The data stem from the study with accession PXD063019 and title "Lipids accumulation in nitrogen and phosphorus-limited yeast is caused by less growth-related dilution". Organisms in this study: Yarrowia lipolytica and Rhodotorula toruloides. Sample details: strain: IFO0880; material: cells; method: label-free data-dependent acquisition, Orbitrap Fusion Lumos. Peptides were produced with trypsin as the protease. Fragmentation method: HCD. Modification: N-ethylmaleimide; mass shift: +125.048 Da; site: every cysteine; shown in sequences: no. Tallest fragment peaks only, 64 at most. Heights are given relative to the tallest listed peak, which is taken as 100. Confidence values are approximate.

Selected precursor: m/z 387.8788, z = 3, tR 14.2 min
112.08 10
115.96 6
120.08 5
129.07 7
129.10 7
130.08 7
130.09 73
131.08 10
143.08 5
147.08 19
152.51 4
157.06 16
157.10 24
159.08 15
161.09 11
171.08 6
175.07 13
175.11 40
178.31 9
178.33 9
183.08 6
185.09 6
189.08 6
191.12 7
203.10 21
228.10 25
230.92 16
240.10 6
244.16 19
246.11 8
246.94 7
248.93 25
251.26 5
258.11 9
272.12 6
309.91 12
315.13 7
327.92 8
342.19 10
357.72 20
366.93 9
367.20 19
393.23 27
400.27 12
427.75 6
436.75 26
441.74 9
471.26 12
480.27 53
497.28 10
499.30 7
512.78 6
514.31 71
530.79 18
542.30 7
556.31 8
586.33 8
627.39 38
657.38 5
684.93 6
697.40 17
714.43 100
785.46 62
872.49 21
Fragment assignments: y2 at 244.16; y3 at 400.27; y4 at 514.31; y5 at 627.39; y6 at 714.43; y6²⁺ at 357.72; y7 at 785.46; y7²⁺ at 393.23; y8 at 872.49; y8²⁺ at 436.75; y9²⁺ at 480.27; y10²⁺ at 530.79; b2 at 203.10; y1-H2O at 129.10; y1-NH3 at 130.09; y4-NH3 at 497.28; y6-NH3 at 697.40; y8-H2O²⁺ at 427.75; y9-H2O²⁺ at 471.26; b2-H2O at 185.09; b3-H2O at 272.12; a2 at 175.11; internal-SA-CO at 131.08; internal-SS-CO at 147.08; internal-SS-H2O at 157.06; internal-SA at 159.08; internal-TS-CO at 161.09; internal-TS-H2O at 171.08; internal-SS at 175.07; internal-TS at 189.08; internal-SSA-H2O at 228.10; internal-SSA at 246.11
Top hit: TTSSASLNRPK - 0.99
Calculated mass: 1160.6149 Da
Error: -0.3 ppm
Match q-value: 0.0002
Precursor neutral mass: 1160.615 Da